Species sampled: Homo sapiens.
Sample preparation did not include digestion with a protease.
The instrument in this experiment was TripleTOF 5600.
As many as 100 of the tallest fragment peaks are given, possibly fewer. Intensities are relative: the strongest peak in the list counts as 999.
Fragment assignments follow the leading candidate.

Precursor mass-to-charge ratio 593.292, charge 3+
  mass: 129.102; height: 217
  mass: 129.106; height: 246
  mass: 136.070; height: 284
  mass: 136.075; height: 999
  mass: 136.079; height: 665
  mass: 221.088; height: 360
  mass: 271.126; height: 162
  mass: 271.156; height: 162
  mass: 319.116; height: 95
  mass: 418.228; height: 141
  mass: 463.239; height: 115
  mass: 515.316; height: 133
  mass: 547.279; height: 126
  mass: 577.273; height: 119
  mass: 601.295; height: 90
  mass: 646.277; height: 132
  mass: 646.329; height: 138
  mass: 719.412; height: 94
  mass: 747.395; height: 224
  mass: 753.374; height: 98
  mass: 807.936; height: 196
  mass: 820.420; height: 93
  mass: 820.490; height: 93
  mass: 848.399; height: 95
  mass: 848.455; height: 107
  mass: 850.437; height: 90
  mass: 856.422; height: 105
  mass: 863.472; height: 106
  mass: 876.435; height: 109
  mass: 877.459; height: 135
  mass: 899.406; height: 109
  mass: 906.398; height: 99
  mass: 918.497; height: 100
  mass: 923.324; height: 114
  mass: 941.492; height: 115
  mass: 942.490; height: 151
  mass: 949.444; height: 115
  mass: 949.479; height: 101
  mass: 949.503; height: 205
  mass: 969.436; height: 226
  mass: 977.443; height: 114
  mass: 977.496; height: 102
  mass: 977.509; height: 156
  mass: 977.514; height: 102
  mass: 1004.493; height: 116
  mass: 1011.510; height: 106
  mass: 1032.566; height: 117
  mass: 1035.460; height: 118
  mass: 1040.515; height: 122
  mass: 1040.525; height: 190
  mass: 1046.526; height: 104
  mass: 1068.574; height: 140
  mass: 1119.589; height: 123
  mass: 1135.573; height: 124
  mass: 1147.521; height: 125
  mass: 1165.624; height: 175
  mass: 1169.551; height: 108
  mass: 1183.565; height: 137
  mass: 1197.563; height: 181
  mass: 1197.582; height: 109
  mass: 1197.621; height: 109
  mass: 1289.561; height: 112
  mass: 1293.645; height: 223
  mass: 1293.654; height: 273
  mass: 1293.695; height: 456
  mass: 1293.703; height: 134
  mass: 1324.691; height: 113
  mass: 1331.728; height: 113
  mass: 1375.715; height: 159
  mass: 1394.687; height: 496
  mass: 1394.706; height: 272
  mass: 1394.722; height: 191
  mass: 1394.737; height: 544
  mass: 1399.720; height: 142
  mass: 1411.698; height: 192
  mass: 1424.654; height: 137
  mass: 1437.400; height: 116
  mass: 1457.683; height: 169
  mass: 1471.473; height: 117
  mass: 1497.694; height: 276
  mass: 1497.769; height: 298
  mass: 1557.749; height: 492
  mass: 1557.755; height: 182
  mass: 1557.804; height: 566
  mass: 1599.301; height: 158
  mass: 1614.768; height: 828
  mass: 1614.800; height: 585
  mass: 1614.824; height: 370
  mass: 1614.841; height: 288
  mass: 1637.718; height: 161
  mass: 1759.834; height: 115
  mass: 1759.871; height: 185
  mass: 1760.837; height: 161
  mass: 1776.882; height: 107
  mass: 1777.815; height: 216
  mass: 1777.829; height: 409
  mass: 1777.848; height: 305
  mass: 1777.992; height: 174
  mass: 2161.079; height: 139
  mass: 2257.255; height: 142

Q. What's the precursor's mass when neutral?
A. The neutral mass is 1776.854 Da, from (m/z − 1.00728) × 3.

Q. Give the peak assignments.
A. 418.228 -> y4 | 547.279 -> y5 +E | 646.329 -> y6 +V | 1165.624 -> y10 | 1293.654 -> y12 +GA | 1394.706 -> y13 +T | 1557.755 -> y14 +Y | 1614.800 -> y15 +G | 221.088 -> b2 +YG | 899.406 -> b8-NH3 | 1777.848 -> parent | 136.075 -> imm(Y)

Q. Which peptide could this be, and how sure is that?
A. YGYTGAFRCLVEKGDV
Posterior probability: 99%

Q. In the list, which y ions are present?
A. y4, y5, y6, y10, y12, y13, y14 and y15.

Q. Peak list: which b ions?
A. b2.

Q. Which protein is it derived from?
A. Serotransferrin (TF, P02787), residues 534 to 549 (shared; other genes: 1).